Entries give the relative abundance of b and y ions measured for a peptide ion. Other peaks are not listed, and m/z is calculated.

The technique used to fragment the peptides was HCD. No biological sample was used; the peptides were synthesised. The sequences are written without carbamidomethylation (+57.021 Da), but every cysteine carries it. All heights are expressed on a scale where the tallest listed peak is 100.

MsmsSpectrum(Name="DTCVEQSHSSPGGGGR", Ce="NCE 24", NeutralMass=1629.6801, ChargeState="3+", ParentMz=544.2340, ms2={707.810: (92, "y14^2"), 627.795: (99, "y13^2"), 578.260: (100, "y12^2"), 513.739: (15, "y11^2"), 500.258: (47, "y6"), 449.710: (16, "y10^2"), 377.113: (23, "b3"), 250.632: (28, "y6^2"), 217.082: (44, "b2")})

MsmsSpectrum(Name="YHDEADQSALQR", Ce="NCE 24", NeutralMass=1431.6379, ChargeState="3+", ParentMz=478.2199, ms2={1017.391: (6, "b9"), 946.354: (8, "b8"), 859.322: (24, "b7"), 731.263: (46, "b6"), 702.389: (6, "y6"), 616.236: (33, "b5"), 574.331: (100, "y5"), 545.199: (16, "b4"), 487.299: (84, "y4"), 473.680: (15, "b8^2"), 430.164: (12, "b7^2"), 416.262: (95, "y3"), 416.156: (7, "b3"), 366.135: (26, "b6^2"), 351.698: (6, "y6^2"), 308.622: (2, "b5^2"), 303.178: (37, "y2"), 301.130: (20, "b2"), 287.669: (8, "y5^2"), 244.153: (7, "y4^2"), 208.634: (8, "y3^2"), 175.119: (11, "y1")})

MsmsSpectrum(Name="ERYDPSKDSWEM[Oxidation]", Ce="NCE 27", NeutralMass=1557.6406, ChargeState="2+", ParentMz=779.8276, ms2={1393.602: (7, "b11"), 1264.559: (15, "b10"), 1078.480: (6, "b9"), 995.414: (47, "y8"), 991.448: (20, "b8"), 876.421: (11, "b7"), 811.329: (6, "y6"), 748.326: (75, "b6"), 697.305: (27, "b11^2"), 632.783: (5, "b10^2"), 568.207: (7, "y4"), 564.241: (100, "b4"), 481.175: (11, "y3"), 295.096: (13, "y2"), 166.053: (20, "y1")})

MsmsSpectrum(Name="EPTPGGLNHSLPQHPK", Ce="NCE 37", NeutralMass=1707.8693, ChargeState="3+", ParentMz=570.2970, ms2={1103.548: (4, "b11"), 1057.554: (4, "y9"), 943.511: (9, "y8"), 806.452: (23, "y7"), 741.894: (4, "y14^2"), 719.420: (12, "y6"), 691.370: (35, "y13^2"), 642.844: (21, "y12^2"), 614.333: (5, "y11^2"), 606.336: (65, "y5"), 529.281: (4, "y9^2"), 472.259: (6, "y8^2"), 452.220: (3, "b9^2"), 381.224: (22, "y3"), 360.214: (3, "y6^2"), 303.672: (3, "y5^2"), 244.166: (100, "y2"), 227.103: (5, "b2"), 147.113: (14, "y1")})

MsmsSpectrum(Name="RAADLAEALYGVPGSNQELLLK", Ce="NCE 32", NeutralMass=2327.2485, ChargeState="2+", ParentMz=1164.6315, ms2={1842.898: (3, "b18"), 1585.797: (3, "b16"), 1471.754: (3, "b15"), 1417.769: (3, "y13"), 1384.722: (2, "b14"), 1327.700: (2, "b13"), 1254.705: (3, "y12"), 1230.648: (100, "b12"), 1131.579: (18, "b11"), 1098.615: (34, "y10"), 1074.558: (19, "b10"), 1001.563: (2, "y9"), 911.495: (19, "b9"), 798.410: (11, "b8"), 727.373: (24, "b7"), 615.408: (5, "y5"), 598.331: (5, "b6"), 527.294: (2, "b5"), 486.365: (10, "y4"), 414.210: (33, "b4"), 373.281: (12, "y3"), 299.183: (3, "b3"), 260.197: (19, "y2"), 147.113: (13, "y1")})

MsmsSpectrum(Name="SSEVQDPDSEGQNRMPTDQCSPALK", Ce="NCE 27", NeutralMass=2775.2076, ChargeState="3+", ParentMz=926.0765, ms2={1237.058: (14, "y22^2"), 1187.524: (40, "y21^2"), 1123.494: (30, "y20^2"), 1116.535: (8, "y10"), 1065.981: (100, "y19^2"), 959.941: (12, "y17^2"), 823.393: (9, "y14^2"), 803.408: (9, "y7"), 646.268: (8, "b6"), 403.182: (19, "b4"), 304.114: (39, "b3"), 175.071: (9, "b2")})

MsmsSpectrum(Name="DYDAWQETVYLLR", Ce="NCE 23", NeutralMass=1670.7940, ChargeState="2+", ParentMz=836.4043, ms2={1497.690: (2, "b12"), 1393.711: (12, "y11"), 1384.606: (3, "b11"), 1278.684: (15, "y10"), 1271.521: (5, "b10"), 1207.647: (58, "y9"), 1108.458: (5, "b9"), 1021.568: (100, "y8"), 1009.390: (5, "b8"), 908.342: (12, "b7"), 893.509: (63, "y7"), 779.299: (13, "b6"), 778.891: (2, "y12^2"), 764.466: (41, "y6"), 697.359: (7, "y11^2"), 663.419: (19, "y5"), 651.241: (44, "b5"), 639.846: (4, "y10^2"), 604.327: (23, "y9^2"), 564.350: (62, "y4"), 511.287: (3, "y8^2"), 465.162: (89, "b4"), 401.287: (32, "y3"), 394.124: (92, "b3"), 288.203: (27, "y2"), 279.098: (28, "b2"), 175.119: (23, "y1")})

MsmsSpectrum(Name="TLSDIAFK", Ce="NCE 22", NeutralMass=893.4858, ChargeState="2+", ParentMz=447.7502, ms2={793.445: (4, "y7"), 748.388: (1, "b7"), 680.361: (100, "y6"), 601.319: (1, "b6"), 593.329: (4, "y5"), 530.282: (1, "b5"), 478.302: (5, "y4"), 397.226: (3, "y7^2"), 365.218: (3, "y3"), 340.684: (1, "y6^2"), 302.171: (1, "b3"), 294.181: (4, "y2"), 215.139: (36, "b2"), 147.113: (2, "y1")})

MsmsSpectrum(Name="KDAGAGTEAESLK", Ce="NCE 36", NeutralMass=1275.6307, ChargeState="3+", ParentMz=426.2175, ms2={777.399: (3, "y7"), 730.337: (5, "b8"), 676.351: (39, "y6"), 601.294: (10, "b7"), 547.309: (94, "y5"), 500.246: (30, "b6"), 476.271: (48, "y4"), 443.225: (33, "b5"), 372.188: (39, "b4"), 347.229: (75, "y3"), 315.166: (16, "b3"), 301.151: (22, "b7^2"), 260.197: (49, "y2"), 244.129: (28, "b2"), 147.113: (100, "y1")})

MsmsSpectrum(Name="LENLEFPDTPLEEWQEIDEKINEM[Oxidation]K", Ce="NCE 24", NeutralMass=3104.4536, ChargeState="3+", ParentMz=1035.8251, ms2={1432.171: (5, "y23^2"), 1375.149: (4, "y22^2"), 1318.607: (21, "y21^2"), 1254.086: (50, "y20^2"), 1180.552: (100, "y19^2"), 1132.025: (6, "y18^2"), 1074.512: (8, "y17^2"), 1023.988: (10, "y16^2"), 907.455: (4, "y7"), 746.372: (13, "b6"), 599.304: (17, "b5"), 537.234: (3, "y4"), 470.261: (10, "b4"), 357.177: (32, "b3"), 294.148: (4, "y2"), 243.134: (8, "b2")})